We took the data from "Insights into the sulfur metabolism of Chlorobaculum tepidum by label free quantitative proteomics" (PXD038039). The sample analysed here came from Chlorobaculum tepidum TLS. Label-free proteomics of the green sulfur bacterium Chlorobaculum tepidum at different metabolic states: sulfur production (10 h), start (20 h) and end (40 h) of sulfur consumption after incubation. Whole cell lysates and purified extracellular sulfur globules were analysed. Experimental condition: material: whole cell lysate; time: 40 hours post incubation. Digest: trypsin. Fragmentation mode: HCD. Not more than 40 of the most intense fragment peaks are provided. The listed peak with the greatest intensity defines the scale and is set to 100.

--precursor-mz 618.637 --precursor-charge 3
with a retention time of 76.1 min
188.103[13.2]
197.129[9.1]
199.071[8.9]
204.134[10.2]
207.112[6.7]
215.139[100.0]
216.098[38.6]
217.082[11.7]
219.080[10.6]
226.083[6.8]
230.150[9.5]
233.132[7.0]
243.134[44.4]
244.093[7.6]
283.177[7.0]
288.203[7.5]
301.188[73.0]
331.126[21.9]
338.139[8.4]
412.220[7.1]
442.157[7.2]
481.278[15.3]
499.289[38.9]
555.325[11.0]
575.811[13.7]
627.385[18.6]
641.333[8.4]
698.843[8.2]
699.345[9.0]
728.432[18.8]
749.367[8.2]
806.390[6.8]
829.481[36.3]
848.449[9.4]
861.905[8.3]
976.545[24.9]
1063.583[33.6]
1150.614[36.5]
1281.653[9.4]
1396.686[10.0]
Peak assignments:
204.134,y2
301.188,y3
499.289,y5
627.385,y6
728.432,y7
829.481,y8
976.545,y9
1063.583,y10
1150.614,y11
575.811,y11^2
1281.653,y12
641.333,y12^2
1396.686,y13
698.843,y13^2
749.367,y14^2
806.390,y15^2
243.134,b2
283.177,y3-H2O
481.278,y5-H2O
861.905,y16-H2O^2
215.139,a2
188.103,int(NT-CO)
199.071,int(TD-H2O)
216.098,int(NT)
217.082,int(TD)
219.080,int(MS)
226.083,int(EN-H2O)
230.150,int(TK)
244.093,int(EN)
331.126,int(NTD)
699.345,y13^2 13C
Interpretation: LENTDMSSFTTKPTPGK
Reliability: firm
Not ruled out: none
Elemental formula: C79H128N20O29S | Share of listed intensity explained: 90% | Backbone bonds with an ion: 13 of 16 | Species: Chlorobaculum tepidum | Neutral mass: 1852.889 Da | Residues the ladder does not order: L1-E2, P13-T14, G16-K17